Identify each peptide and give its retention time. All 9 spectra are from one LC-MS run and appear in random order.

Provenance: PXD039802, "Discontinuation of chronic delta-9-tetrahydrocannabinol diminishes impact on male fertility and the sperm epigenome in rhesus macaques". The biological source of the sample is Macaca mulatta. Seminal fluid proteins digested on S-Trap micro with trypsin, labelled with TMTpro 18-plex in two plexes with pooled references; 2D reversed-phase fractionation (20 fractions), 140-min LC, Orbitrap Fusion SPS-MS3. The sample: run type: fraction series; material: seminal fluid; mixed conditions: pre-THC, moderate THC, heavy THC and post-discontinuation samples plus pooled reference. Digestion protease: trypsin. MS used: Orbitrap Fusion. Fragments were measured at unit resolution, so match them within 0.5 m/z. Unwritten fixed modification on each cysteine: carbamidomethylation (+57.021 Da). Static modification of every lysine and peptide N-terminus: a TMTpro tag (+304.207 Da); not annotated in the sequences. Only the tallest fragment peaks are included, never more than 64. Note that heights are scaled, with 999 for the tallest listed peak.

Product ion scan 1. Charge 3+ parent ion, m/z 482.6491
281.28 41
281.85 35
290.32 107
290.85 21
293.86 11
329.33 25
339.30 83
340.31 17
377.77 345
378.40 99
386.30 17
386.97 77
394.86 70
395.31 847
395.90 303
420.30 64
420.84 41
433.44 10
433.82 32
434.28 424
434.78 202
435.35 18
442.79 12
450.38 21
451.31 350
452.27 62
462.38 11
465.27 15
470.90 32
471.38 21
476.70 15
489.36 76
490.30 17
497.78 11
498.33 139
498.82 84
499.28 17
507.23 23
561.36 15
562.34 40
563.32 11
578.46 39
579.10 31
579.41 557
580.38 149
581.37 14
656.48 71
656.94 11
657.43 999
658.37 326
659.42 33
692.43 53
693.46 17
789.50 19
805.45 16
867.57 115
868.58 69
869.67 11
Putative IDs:
1) ALPAPIQK [99%]
Fragment annotation:
451.31 → y1
579.41 → y2
290.32 → y2^2
692.43 → y3
789.50 → y4
395.31 → y4^2
489.36 → b2
657.43 → b4
329.33 → b4^2
377.77 → b5^2
867.57 → b6
434.28 → b6^2
498.33 → b7^2
562.34 → y2-NH3
471.38 → b2-H2O
452.27 → y1 M+1
490.30 → b2 M+1
563.32 → y2-NH3 M+1
580.38 → y2 M+1
658.37 → b4 M+1
693.46 → y3 M+1
868.58 → b6 M+1
Elution time: 65.3 minutes

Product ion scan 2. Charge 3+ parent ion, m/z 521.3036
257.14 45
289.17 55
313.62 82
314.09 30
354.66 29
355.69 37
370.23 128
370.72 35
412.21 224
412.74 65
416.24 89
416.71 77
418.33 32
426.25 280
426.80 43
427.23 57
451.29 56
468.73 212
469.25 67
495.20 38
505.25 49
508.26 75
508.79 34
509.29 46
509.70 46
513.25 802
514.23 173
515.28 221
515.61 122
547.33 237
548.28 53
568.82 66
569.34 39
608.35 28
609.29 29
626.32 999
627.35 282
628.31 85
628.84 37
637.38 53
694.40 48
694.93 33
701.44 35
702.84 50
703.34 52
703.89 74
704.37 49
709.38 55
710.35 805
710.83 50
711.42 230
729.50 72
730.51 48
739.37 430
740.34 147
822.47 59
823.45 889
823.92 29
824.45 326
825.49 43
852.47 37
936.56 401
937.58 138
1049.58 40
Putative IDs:
1) LEYLLLSHNR [99%]
Fragment annotation:
289.17 → y2
426.25 → y3
513.25 → y4
257.14 → y4^2
626.32 → y5
313.62 → y5^2
739.37 → y6
370.23 → y6^2
852.47 → y7
426.80 → y7^2
508.26 → y8^2
418.33 → b1
547.33 → b2
710.35 → b3
823.45 → b4
412.21 → b4^2
936.56 → b5
468.73 → b5^2
1049.58 → b6
568.82 → b7^2
637.38 → b8^2
694.40 → b9^2
495.20 → y4-H2O
608.35 → y5-H2O
515.28 → precursor-H2O^3
514.23 → y4 M+1
548.28 → b2 M+1
627.35 → y5 M+1
740.34 → y6 M+1
937.58 → b5 M+1
Elution time: 78.7 minutes

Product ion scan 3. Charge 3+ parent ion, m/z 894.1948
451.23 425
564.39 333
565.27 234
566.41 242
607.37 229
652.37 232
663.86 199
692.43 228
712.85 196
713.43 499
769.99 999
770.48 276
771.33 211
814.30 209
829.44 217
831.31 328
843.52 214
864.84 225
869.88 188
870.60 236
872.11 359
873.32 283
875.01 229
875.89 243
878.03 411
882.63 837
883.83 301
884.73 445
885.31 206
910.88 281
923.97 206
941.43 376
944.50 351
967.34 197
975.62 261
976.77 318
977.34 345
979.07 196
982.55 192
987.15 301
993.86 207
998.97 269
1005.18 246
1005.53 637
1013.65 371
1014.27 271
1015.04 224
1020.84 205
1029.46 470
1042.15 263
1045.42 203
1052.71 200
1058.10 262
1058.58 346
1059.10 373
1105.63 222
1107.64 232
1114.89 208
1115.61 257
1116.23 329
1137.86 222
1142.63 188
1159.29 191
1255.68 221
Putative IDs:
1) KYLAEIVLIDDFSNK [99%]
Fragment annotation:
451.23 → y1
652.37 → y3
1029.46 → y6
1142.63 → y7
1255.68 → y8
1013.65 → b3
607.37 → b5^2
663.86 → b6^2
713.43 → b7^2
769.99 → b8^2
941.43 → b11^2
1059.10 → b13^2
1115.61 → b14^2
875.01 → b10-H2O^2
Elution time: 108.1 minutes

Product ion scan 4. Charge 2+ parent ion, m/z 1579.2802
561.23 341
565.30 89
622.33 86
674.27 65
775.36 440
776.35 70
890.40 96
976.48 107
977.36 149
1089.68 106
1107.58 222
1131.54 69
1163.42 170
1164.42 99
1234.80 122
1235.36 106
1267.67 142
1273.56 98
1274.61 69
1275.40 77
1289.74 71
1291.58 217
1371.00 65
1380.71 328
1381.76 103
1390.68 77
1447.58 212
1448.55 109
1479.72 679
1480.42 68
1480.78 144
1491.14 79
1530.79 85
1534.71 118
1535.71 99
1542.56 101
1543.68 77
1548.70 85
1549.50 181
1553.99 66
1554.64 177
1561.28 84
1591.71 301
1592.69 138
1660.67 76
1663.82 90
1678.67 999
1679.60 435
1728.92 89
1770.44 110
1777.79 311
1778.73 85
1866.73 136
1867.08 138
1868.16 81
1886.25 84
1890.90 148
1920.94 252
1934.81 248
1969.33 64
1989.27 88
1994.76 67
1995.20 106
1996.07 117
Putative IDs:
1) LFGPTSSLCLVSGSGVQWSDTLPECR [99%]
Fragment annotation:
561.23 → y4
674.27 → y5
775.36 → y6
890.40 → y7
977.36 → y8
1163.42 → y9
1291.58 → y10
1390.68 → y11
1447.58 → y12
1534.71 → y13
1591.71 → y14
1678.67 → y15
1777.79 → y16
1890.90 → y17
565.30 → b2
622.33 → b3
1107.58 → b8
1267.67 → b9
1380.71 → b10
1479.72 → b11
1867.08 → b16
1273.56 → y10-H2O
1660.67 → y15-H2O
976.48 → b7-H2O
1089.68 → b8-H2O
1548.70 → b12-H2O
776.35 → y6 M+1
1164.42 → y9 M+1
1381.76 → b10 M+1
1448.55 → y12 M+1
1535.71 → y13 M+1
1592.69 → y14 M+1
1679.60 → y15 M+1
1778.73 → y16 M+1
1868.16 → b16 M+1
Elution time: 112.1 minutes

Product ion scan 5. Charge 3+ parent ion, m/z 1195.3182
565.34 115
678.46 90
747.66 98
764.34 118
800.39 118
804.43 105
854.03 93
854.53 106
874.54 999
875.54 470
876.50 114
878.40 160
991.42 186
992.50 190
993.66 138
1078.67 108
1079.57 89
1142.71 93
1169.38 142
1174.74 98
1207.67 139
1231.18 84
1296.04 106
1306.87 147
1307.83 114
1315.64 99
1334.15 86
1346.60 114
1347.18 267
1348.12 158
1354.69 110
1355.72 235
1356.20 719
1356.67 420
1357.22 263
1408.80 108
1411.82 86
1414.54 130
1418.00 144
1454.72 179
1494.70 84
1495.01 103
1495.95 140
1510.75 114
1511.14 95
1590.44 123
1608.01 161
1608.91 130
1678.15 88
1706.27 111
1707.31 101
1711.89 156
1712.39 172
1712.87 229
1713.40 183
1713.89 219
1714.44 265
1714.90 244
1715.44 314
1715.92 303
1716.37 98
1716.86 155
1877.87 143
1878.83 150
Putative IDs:
1) TTQENISFENMYDVLSTKPVLNK [99%]
Fragment annotation:
565.34 → y2
678.46 → y3
874.54 → y5
1306.87 → y6
1495.01 → y8
1608.01 → y9
854.03 → y10^2
764.34 → b4
878.40 → b5
991.42 → b6
1078.67 → b7
1354.69 → b9
800.39 → b11^2
1877.87 → b13
1355.72 → b18^2
1510.75 → b21^2
1207.67 → b8-H2O
875.54 → y5 M+1
1079.57 → b7 M+1
1307.83 → y6 M+1
1608.91 → y9 M+1
1878.83 → b13 M+1
Elution time: 103.7 minutes

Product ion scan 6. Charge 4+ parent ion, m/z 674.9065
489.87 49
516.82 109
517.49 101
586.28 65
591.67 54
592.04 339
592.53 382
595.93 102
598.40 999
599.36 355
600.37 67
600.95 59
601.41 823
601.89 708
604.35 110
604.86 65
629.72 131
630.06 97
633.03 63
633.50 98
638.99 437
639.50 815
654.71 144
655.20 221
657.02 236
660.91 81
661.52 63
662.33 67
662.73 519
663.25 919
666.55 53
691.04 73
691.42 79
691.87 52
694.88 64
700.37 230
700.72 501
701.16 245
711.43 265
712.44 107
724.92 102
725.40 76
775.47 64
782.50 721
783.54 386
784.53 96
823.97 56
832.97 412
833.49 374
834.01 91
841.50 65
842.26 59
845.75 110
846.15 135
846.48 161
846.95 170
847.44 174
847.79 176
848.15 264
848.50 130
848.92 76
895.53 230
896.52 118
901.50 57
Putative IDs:
1) KIQTQLQTDHLAIPVINR [99%]
Fragment annotation:
598.40 → y5
711.43 → y6
782.50 → y7
895.53 → y8
516.82 → y9^2
604.35 → b5^2
660.91 → b6^2
724.92 → b7^2
832.97 → b9^2
901.50 → b10^2
700.72 → b13^3
599.36 → y5 M+1
712.44 → y6 M+1
783.54 → y7 M+1
896.52 → y8 M+1
Elution time: 75.2 minutes

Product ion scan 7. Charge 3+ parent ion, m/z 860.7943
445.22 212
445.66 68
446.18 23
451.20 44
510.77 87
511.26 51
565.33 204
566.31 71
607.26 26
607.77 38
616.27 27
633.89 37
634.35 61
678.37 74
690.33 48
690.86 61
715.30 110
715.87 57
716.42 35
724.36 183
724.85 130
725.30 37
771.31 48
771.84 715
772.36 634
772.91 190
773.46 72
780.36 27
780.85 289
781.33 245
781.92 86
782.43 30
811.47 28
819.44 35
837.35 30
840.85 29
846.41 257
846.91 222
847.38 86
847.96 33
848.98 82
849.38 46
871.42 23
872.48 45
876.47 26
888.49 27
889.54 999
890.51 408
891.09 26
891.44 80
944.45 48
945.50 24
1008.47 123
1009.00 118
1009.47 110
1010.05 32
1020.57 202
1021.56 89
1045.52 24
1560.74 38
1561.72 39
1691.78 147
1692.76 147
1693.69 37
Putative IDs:
1) AEYLYTWDTLMPNINK [99%]
Fragment annotation:
451.20 → y1
565.33 → y2
678.37 → y3
889.54 → y5
445.22 → y5^2
1020.57 → y6
510.77 → y6^2
944.45 → b5
1045.52 → b6
724.36 → b9^2
1560.74 → b10
780.85 → b10^2
1691.78 → b11
846.41 → b11^2
1008.47 → b14^2
871.42 → y5-H2O
872.48 → y5-NH3
715.30 → b9-H2O^2
771.84 → b10-H2O^2
837.35 → b11-H2O^2
566.31 → y2 M+1
890.51 → y5 M+1
945.50 → b5 M+1
1021.56 → y6 M+1
1561.72 → b10 M+1
1692.76 → b11 M+1
Elution time: 113.2 minutes

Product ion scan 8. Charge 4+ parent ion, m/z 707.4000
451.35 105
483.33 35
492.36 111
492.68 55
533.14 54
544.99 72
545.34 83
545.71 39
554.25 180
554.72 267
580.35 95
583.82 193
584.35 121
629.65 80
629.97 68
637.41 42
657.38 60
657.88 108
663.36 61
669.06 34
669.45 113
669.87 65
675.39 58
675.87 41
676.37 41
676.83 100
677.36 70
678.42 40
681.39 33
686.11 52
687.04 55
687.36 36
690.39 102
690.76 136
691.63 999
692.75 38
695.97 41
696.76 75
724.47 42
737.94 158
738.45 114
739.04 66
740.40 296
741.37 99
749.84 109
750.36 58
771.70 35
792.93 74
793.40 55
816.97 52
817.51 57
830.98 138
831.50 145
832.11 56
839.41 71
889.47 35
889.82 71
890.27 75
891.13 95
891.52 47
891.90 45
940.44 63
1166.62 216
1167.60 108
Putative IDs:
1) KLIM(+15.99)VQHWPETVCEK [99%]
Fragment annotation:
451.35 → y1
580.35 → y2
740.40 → y3
839.41 → y4
940.44 → y5
1166.62 → y7
583.82 → y7^2
676.83 → y8^2
669.45 → b6^2
737.94 → b7^2
492.36 → b7^3
830.98 → b8^2
749.84 → b13^3
691.63 → y14-H2O^3
741.37 → y3 M+1
1167.60 → y7 M+1
Elution time: 70.8 minutes

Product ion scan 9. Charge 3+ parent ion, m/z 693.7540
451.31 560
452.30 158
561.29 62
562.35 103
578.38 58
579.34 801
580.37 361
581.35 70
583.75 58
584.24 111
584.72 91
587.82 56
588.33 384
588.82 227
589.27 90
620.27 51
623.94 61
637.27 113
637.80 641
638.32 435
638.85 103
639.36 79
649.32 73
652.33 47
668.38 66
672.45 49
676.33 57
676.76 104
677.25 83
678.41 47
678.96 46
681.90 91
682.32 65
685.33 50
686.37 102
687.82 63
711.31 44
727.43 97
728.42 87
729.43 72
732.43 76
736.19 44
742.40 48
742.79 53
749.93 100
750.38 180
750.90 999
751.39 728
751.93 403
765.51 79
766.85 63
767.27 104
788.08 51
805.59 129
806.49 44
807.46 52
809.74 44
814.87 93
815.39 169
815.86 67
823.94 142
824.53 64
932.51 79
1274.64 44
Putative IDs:
1) QIWTVNEVLIQK [99%]
Fragment annotation:
451.31 → y1
579.34 → y2
805.59 → y4
623.94 → y8^2
767.27 → y10^2
823.94 → y11^2
732.43 → b3
932.51 → b5
588.33 → b7^2
1274.64 → b8
637.80 → b8^2
750.90 → b10^2
562.35 → y2-NH3
814.87 → b11^2 or y11-H2O^2
452.30 → y1 M+1
580.37 → y2 M+1
806.49 → y4 M+1
Elution time: 97.3 minutes